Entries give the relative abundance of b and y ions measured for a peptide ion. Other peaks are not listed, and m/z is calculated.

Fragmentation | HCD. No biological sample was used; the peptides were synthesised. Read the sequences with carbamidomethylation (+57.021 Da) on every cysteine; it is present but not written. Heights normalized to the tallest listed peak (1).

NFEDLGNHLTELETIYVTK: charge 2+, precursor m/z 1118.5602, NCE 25
    248.160 | 0.846 (y_2)
    262.119 | 0.231 (b_2)
    347.229 | 0.461 (y_3)
    506.188 | 0.385 (b_4)
    510.292 | 1.000 (y_4)
    635.789 | 0.179 (b_11++)
    723.896 | 0.154 (y_12++)
    724.424 | 0.205 (y_6)
    756.852 | 0.154 (b_13++)
    807.376 | 0.615 (b_14++)
    853.467 | 0.179 (y_7)
    863.918 | 0.205 (b_15++)
    865.970 | 0.769 (y_15++)
    923.483 | 0.410 (y_16++)
    927.396 | 0.359 (b_8)
    945.449 | 0.205 (b_16++)
    966.551 | 0.205 (y_8)
    988.005 | 0.461 (y_17++)
    1040.480 | 0.308 (b_9)
    1196.641 | 0.487 (y_10)
    1270.570 | 0.179 (b_11)
    1309.725 | 0.461 (y_11)
    1383.654 | 0.231 (b_12)
    1446.784 | 0.308 (y_12)
    1617.848 | 0.282 (y_14)
    1726.828 | 0.461 (b_15)
    1730.932 | 0.205 (y_15)
    1889.892 | 0.231 (b_16)
    1988.960 | 0.256 (b_17)

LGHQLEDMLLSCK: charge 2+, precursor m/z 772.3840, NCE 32
    147.113 | 0.426 (y_1)
    171.113 | 0.021 (b_2)
    307.143 | 0.500 (y_2)
    308.172 | 0.734 (b_3)
    394.175 | 0.840 (y_3)
    436.230 | 0.468 (b_4)
    507.260 | 0.362 (y_4)
    549.314 | 0.234 (b_5)
    620.344 | 0.149 (y_5)
    687.331 | 1.000 (y_11++)
    715.842 | 0.234 (y_12++)
    751.384 | 0.298 (y_6)
    793.384 | 0.170 (b_7)
    866.411 | 0.213 (y_7)
    924.424 | 0.287 (b_8)
    995.454 | 0.458 (y_8)
    1037.508 | 0.319 (b_9)
    1108.538 | 0.745 (y_9)
    1150.593 | 0.138 (b_10)
    1236.596 | 0.447 (y_10)

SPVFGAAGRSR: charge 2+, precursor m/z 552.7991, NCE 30
    175.119 | 0.220 (y_1)
    185.092 | 0.700 (b_2)
    262.151 | 0.100 (y_2)
    284.160 | 0.850 (b_3)
    337.688 | 0.050 (y_7++)
    411.222 | 0.620 (y_8++)
    431.229 | 0.260 (b_4)
    460.757 | 0.480 (y_9++)
    475.274 | 0.140 (y_4)
    488.250 | 0.070 (b_5)
    509.283 | 0.800 (y_10++)
    546.311 | 0.180 (y_5)
    559.287 | 0.060 (b_6)
    617.348 | 0.180 (y_6)
    630.325 | 0.050 (b_7)
    674.369 | 0.850 (y_7)
    821.438 | 1.000 (y_8)
    843.447 | 0.070 (b_9)
    920.506 | 0.200 (y_9)
    930.479 | 0.220 (b_10)

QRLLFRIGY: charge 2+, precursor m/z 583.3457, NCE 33
    182.081 | 0.306 (y_1)
    239.103 | 0.428 (y_2)
    285.167 | 0.286 (b_2)
    352.187 | 0.061 (y_3)
    398.251 | 0.082 (b_3)
    407.756 | 0.469 (b_6++)
    464.298 | 0.061 (b_7++)
    492.809 | 0.449 (b_8++)
    508.288 | 0.184 (y_4)
    511.335 | 0.163 (b_4)
    519.316 | 0.143 (y_8++)
    655.356 | 0.510 (y_5)
    658.404 | 0.204 (b_5)
    768.440 | 0.551 (y_6)
    881.524 | 1.000 (y_7)

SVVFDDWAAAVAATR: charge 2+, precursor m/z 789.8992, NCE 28
    175.119 | 0.070 (y_1)
    187.108 | 1.000 (b_2)
    276.167 | 0.100 (y_2)
    286.176 | 0.750 (b_3)
    347.204 | 0.200 (y_3)
    418.241 | 0.510 (y_4)
    433.245 | 0.070 (b_4)
    517.309 | 0.280 (y_5)
    548.271 | 0.050 (b_5)
    588.346 | 0.490 (y_6)
    647.315 | 0.050 (y_12++)
    659.383 | 0.870 (y_7)
    663.298 | 0.110 (b_6)
    696.849 | 0.070 (y_13++)
    730.421 | 0.930 (y_8)
    849.378 | 0.040 (b_7)
    916.500 | 0.420 (y_9)
    920.415 | 0.040 (b_8)
    991.452 | 0.030 (b_9)
    1031.527 | 0.370 (y_10)
    1062.489 | 0.030 (b_10)
    1146.554 | 0.680 (y_11)
    1293.622 | 0.780 (y_12)
    1392.691 | 0.170 (y_13)

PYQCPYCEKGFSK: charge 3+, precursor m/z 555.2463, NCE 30
    147.113 | 0.480 (y_1)
    234.145 | 0.195 (y_2)
    261.123 | 0.610 (b_2)
    283.668 | 0.052 (y_5++)
    389.182 | 0.338 (b_3)
    428.205 | 0.117 (y_7++)
    438.235 | 0.403 (y_4)
    509.737 | 0.117 (y_8++)
    549.213 | 0.584 (b_4)
    558.263 | 0.922 (y_9++)
    566.330 | 0.273 (y_5)
    638.278 | 1.000 (y_10++)
    646.265 | 0.143 (b_5)
    695.372 | 0.273 (y_6)
    702.308 | 0.506 (y_11++)
    715.797 | 0.052 (b_11++)
    783.839 | 0.792 (y_12++)
    809.329 | 0.143 (b_6)
    855.403 | 0.688 (y_7)
    1018.466 | 0.169 (y_8)
    1115.519 | 0.961 (y_9)
    1275.550 | 0.182 (y_10)

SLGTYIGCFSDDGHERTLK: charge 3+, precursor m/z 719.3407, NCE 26
    147.113 | 0.040 (y_1)
    201.123 | 0.140 (b_2)
    258.145 | 0.060 (b_3)
    359.193 | 0.050 (b_4)
    420.738 | 0.020 (y_7++)
    522.256 | 0.020 (b_5)
    635.340 | 0.010 (b_6)
    732.830 | 0.060 (y_12++)
    761.341 | 0.550 (y_13++)
    817.883 | 0.340 (y_14++)
    840.469 | 0.060 (y_7)
    899.415 | 0.350 (y_15++)
    949.939 | 0.140 (y_16++)
    955.496 | 0.030 (y_8)
    978.449 | 1.000 (y_17++)
    1005.455 | 0.010 (b_18++)
    1157.555 | 0.020 (y_10)

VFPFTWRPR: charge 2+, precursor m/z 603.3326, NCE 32
    175.119 | 0.180 (y_1)
    247.144 | 0.060 (b_2)
    272.172 | 0.090 (y_2)
    431.738 | 0.030 (y_6++)
    480.264 | 1.000 (y_7++)
    553.798 | 0.180 (y_8++)
    715.400 | 0.050 (y_5)
    862.468 | 0.050 (y_6)
    959.521 | 0.160 (y_7)